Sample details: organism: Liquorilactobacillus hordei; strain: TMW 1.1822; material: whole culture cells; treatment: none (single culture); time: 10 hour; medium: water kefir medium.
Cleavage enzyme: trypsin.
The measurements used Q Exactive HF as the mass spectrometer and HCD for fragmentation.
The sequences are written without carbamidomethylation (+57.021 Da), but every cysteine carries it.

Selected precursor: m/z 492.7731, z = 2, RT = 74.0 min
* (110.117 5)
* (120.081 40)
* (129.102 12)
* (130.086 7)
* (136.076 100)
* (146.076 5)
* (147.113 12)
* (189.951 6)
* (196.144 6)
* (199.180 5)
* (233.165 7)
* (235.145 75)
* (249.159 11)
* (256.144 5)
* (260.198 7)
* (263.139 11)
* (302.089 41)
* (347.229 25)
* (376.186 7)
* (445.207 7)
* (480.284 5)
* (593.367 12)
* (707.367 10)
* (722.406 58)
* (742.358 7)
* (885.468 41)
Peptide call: VYEFVSIK
Posterior probability: 0.99
Chemical formula: C48H73N9O13
Intensity explained: 77%
Source protein: Primosomal protein DnaI (BSQ49_07900, A0A3S6QPZ5)
Location: 55-62
Neutral mass: 983.532 Da
Residues the ladder does not order: F4-V5
Peak identities: immonium F (120.08) | y1-18 (129.10) | y1-17 (130.09) | immonium Y (136.08) | y1 (147.11) | a2 (235.15) | y2 (260.20) | b2 (263.14) | y3 (347.23) | int EFV (376.19) | y5 (593.37) | y6 (722.41) | y7 (885.47)